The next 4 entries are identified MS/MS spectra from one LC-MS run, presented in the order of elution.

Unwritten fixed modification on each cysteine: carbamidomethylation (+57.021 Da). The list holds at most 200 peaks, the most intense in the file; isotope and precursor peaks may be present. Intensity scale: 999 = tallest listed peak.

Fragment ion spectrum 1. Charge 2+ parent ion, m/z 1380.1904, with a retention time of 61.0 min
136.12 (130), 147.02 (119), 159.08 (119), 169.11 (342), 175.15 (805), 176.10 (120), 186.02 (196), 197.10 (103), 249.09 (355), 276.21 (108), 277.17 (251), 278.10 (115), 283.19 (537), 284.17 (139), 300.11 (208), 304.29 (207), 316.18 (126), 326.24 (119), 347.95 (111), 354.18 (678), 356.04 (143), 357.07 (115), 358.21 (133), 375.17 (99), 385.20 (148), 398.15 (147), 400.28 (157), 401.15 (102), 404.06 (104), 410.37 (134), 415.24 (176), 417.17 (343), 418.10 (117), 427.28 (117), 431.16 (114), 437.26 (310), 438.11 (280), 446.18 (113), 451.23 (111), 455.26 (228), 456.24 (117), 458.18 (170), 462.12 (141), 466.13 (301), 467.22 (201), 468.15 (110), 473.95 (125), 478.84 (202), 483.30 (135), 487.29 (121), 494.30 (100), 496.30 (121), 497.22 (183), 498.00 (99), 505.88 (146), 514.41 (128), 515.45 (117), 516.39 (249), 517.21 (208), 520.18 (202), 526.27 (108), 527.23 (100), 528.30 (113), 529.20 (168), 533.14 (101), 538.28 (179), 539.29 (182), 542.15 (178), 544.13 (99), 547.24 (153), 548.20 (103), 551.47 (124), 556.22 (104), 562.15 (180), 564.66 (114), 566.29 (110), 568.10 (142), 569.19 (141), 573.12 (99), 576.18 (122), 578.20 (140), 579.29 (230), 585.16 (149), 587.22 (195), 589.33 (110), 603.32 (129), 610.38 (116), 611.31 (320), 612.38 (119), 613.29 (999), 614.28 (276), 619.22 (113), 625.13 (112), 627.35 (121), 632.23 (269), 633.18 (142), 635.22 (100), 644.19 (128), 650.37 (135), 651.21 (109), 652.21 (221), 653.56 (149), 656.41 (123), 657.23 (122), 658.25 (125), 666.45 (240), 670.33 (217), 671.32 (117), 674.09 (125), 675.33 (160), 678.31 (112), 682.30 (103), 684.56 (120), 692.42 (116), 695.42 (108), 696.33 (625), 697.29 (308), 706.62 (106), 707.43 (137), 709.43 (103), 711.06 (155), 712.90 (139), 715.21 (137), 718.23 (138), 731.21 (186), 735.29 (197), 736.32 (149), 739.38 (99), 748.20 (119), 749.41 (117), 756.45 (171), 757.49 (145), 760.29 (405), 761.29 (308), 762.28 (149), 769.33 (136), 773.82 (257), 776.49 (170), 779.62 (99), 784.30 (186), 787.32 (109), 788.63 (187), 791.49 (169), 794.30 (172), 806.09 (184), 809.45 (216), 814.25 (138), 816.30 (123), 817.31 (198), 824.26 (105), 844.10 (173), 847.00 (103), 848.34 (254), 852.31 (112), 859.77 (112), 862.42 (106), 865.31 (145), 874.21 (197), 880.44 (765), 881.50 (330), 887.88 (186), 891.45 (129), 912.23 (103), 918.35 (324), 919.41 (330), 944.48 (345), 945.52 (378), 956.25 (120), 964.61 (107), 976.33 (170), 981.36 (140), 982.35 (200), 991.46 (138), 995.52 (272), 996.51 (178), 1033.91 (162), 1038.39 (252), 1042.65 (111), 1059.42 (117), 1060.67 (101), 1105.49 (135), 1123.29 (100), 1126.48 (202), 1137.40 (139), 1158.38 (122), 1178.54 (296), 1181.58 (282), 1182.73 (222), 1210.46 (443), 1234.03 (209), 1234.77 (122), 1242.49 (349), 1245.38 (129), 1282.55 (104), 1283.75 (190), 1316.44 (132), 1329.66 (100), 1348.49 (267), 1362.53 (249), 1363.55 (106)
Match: LYPANATTNSSHGVTSVDAIM(ox)PVLER [0.90]
Elemental formula: C118H191N33O41S
Precursor mass error: +2.4 ppm
Backbone bonds with an ion: 8 of 25
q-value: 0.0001
Order taken from the database: L1-Y2, P3-T7, T8-V17, A19-I20, P22-V23, L24-E25
Peak assignments:
y1+: 175.15
a2+: 249.09
b2+: 277.17
y3+: 417.17
y3+ 13C: 418.10
b5-NH3+: 542.15
y5+: 613.29
y5+ 13C: 614.28
b7+: 731.21
y6+: 760.29
y8+: 944.48
y9+: 1059.42
y24++: 1242.49
y12-NH3+: 1329.66

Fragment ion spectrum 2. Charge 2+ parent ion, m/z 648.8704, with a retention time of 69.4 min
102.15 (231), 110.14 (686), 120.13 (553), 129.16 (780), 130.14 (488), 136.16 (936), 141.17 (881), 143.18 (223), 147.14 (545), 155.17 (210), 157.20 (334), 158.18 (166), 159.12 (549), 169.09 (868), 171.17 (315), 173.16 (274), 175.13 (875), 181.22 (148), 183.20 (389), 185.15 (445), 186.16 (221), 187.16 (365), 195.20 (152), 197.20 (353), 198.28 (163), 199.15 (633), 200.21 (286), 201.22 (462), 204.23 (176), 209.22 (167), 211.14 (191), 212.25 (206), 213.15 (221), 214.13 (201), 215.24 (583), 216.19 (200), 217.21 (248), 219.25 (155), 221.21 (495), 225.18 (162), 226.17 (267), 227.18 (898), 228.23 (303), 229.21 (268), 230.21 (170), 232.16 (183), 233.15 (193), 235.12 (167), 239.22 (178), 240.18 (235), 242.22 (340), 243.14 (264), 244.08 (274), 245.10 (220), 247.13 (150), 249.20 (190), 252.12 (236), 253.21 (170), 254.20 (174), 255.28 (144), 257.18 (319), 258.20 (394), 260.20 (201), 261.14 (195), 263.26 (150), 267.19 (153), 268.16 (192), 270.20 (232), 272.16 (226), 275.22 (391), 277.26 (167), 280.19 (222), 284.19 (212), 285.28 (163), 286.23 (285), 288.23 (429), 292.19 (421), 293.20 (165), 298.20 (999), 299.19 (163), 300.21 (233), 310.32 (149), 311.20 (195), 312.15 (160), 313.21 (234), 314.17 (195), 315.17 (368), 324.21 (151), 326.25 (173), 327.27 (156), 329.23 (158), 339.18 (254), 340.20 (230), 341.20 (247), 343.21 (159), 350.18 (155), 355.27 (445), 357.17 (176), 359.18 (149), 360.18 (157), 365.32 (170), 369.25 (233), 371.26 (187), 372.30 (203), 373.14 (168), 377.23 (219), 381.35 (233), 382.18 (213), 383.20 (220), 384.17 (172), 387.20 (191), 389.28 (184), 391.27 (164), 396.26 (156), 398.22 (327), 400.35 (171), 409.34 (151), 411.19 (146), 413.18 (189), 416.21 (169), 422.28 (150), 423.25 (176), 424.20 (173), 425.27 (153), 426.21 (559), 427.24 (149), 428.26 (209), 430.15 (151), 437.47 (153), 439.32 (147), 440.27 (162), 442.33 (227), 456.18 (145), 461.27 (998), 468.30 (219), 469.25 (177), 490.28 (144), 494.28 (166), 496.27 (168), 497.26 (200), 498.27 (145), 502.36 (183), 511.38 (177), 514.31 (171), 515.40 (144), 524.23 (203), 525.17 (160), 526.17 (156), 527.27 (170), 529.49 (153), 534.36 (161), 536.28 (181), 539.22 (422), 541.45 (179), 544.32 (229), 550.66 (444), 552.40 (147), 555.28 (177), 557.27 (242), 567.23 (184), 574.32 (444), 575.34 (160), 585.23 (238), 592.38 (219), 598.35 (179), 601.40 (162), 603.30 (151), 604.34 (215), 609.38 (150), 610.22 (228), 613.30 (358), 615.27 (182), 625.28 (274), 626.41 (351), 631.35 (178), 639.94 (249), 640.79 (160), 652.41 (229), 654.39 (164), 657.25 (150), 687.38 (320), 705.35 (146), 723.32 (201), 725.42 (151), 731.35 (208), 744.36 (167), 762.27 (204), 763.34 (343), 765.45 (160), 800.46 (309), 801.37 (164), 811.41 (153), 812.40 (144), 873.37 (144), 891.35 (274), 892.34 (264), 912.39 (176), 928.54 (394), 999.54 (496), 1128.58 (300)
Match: APEAGALLIWQK [0.99]
Elemental formula: C61H97N15O16
Precursor mass error: +1.9 ppm
Backbone bonds with an ion: 11 of 11
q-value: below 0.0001
Order taken from the database: none
Peak assignments:
y1-H2O+: 129.16
a2+: 141.17
y1+: 147.14
Imm-W: 159.12
b2+: 169.09
y2-H2O+: 257.18
a3+: 270.20
y2+: 275.22
b3-H2O+: 280.19
b3+: 298.20
a4+: 341.20
b4+: 369.25
b5+: 426.21
b5+ 13C: 427.24
y3+: 461.27
b6+: 497.26
y4+: 574.32
y4+ 13C: 575.34
y11++: 613.30
p-H2O++: 639.94
y5+: 687.38
y6+: 800.46
y6+ 13C: 801.37
y8+: 928.54
y9+: 999.54
y10+: 1128.58

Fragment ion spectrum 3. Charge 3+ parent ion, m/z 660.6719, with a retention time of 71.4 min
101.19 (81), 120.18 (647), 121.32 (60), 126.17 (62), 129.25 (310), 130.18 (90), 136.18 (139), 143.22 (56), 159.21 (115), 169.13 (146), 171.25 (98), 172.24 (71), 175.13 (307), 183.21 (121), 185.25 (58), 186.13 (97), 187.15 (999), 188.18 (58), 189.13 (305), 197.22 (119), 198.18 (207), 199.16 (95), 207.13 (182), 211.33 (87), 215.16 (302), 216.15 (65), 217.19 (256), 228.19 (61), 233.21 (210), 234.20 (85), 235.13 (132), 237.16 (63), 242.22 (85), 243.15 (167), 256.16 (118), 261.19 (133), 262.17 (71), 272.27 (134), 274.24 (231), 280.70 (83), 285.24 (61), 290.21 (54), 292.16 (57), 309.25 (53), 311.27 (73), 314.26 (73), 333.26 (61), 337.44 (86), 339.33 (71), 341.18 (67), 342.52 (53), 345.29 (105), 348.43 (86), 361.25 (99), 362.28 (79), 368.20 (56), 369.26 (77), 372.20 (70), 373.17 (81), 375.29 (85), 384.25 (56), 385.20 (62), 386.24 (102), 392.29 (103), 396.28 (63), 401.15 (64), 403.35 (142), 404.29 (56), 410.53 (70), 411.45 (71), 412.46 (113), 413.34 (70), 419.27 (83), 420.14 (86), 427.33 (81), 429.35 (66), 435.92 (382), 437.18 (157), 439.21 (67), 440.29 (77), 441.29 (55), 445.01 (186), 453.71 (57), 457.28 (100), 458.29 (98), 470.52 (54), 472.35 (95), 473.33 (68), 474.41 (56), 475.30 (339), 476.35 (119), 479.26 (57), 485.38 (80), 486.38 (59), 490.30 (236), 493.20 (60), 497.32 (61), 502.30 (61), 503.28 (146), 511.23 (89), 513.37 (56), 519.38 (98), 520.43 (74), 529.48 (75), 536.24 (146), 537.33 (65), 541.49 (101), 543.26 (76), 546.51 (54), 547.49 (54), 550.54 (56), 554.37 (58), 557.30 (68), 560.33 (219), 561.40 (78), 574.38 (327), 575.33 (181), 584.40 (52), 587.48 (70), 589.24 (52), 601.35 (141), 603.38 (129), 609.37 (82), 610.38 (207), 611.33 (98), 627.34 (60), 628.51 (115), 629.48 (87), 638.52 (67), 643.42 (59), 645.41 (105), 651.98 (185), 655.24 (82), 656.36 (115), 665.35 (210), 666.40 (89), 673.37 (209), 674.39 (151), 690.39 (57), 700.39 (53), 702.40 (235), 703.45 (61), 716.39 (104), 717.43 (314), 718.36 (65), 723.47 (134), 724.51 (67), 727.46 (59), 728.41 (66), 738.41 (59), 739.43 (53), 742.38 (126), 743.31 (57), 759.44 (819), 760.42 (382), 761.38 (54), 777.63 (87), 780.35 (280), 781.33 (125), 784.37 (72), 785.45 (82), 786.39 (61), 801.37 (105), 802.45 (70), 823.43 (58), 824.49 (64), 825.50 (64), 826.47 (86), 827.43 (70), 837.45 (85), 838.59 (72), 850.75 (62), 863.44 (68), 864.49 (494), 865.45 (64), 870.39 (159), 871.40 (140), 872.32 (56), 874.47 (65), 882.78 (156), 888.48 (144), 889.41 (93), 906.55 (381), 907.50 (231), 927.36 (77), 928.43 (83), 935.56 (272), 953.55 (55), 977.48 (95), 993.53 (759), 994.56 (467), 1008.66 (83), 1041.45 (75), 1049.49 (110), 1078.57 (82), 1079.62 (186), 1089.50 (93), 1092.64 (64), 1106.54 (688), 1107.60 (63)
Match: M(ox)LNQGLQSVSFGQVNSVR [0.99]
Elemental formula: C83H138N26O28S
Precursor mass error: +2.2 ppm
Backbone bonds with an ion: 15 of 17
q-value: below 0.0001
Order taken from the database: M1-L2, Q7-S8
Peak assignments:
Imm-F: 120.18
y1+: 175.13
a2+: 233.21
b2-H2O+: 243.15
b2+: 261.19
y2+: 274.24
y3+: 361.25
b3+: 375.29
y4-H2O+: 457.28
y4+: 475.30
y4+ 13C: 476.35
y9++: 497.32
b4+: 503.28
b5+: 560.33
b5+ 13C: 561.40
y5+: 574.38
a6+ or y12-H2O++: 645.41
b6-NH3+: 656.36
b6+: 673.37
y6+: 702.40
y6+ 13C: 703.45
y7-NH3+: 742.38
y7-NH3+ 13C: 743.31
y7+: 759.44
y7+ 13C: 760.42
b8+: 888.48
b8+ 13C: 889.41
y8+: 906.55
y8+ 13C: 907.50
y9+: 993.53
y9+ 13C: 994.56
y10+: 1092.64

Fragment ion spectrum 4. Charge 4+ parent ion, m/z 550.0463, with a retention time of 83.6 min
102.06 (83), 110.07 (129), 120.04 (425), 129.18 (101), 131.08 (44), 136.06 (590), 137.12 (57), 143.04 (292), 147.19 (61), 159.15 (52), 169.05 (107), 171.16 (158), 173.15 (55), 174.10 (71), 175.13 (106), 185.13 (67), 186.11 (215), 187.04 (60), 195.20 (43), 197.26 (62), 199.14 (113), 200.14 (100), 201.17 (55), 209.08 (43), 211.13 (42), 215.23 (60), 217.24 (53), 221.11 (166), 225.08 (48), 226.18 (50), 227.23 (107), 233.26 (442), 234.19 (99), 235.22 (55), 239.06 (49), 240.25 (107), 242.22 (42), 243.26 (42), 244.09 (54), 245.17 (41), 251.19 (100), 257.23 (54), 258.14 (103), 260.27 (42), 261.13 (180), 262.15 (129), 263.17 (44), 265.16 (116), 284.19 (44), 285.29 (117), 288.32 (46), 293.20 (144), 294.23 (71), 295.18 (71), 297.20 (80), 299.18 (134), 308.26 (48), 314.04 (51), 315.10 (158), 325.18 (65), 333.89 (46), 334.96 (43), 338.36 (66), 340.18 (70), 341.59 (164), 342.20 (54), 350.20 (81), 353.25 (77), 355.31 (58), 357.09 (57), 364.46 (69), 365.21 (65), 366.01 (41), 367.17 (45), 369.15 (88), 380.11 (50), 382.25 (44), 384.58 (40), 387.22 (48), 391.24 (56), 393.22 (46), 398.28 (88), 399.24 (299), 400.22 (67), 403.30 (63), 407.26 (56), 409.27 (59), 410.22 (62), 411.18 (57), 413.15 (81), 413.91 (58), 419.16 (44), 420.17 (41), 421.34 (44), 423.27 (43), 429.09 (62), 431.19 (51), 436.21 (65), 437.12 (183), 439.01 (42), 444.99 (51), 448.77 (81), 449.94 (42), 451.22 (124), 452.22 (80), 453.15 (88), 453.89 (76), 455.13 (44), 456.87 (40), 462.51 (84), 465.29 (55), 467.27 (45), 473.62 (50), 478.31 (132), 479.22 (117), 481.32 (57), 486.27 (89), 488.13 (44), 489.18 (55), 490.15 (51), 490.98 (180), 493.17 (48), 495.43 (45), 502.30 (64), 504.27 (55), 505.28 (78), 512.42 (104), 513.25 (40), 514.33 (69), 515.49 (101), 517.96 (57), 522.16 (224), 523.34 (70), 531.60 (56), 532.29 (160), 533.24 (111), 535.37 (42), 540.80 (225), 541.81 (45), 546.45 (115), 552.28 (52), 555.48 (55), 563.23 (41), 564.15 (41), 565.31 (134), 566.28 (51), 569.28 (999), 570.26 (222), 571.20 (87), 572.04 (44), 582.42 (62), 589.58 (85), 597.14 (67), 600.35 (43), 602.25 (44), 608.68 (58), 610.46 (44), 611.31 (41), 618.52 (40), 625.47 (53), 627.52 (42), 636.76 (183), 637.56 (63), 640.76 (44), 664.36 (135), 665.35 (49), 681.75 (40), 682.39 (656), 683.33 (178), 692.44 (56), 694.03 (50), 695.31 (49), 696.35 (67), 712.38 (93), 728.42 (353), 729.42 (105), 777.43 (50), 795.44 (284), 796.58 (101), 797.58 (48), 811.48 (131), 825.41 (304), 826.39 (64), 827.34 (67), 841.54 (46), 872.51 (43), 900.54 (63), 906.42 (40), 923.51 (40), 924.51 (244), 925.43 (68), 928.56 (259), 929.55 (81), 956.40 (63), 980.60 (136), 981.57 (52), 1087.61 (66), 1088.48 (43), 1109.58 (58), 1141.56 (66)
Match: LFLGHGAEVYEGQIIGIHSR selected as M+1 [0.90]
Elemental formula: C100H154N28O28
Backbone bonds with an ion: 15 of 19
Order taken from the database: L1-F2, L3-G4, H5-A7
Peak assignments:
Imm-H: 110.07
Imm-F: 120.04
Imm-Y: 136.06
y1+: 175.13
a2+: 233.26
b2+: 261.13
y2+: 262.15
y7++: 398.28
y3+: 399.24
y3+ 13C: 400.22
b8++ or b4-H2O+: 413.15
b4+: 431.19
y9++: 490.98
y4+: 512.42
y4+ 13C: 513.25
y5+: 569.28
y5+ 13C: 570.26
y11++: 636.76
y6-H2O+: 664.36
y6+: 682.39
y6+ 13C: 683.33
b7+: 696.35
y7+: 795.44
y7+ 13C: 796.58
b8+: 825.41
b8+ 13C: 826.39
y8+: 923.51
b9+: 924.51
b9+ 13C: 925.43
y9+: 980.60
y9+ 13C: 981.57
b10+: 1087.61
b10+ 13C: 1088.48
y10+: 1109.58

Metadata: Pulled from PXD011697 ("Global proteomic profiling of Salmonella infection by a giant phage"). The sample is from Salmonella phage SPN3US. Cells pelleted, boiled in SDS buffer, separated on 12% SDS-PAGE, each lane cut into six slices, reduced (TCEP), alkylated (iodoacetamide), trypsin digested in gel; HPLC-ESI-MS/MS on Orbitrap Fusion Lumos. Proteins were proteolysed with trypsin. Instrument used: Orbitrap Fusion Lumos. The fragment scans are low resolution (about ±0.5 m/z).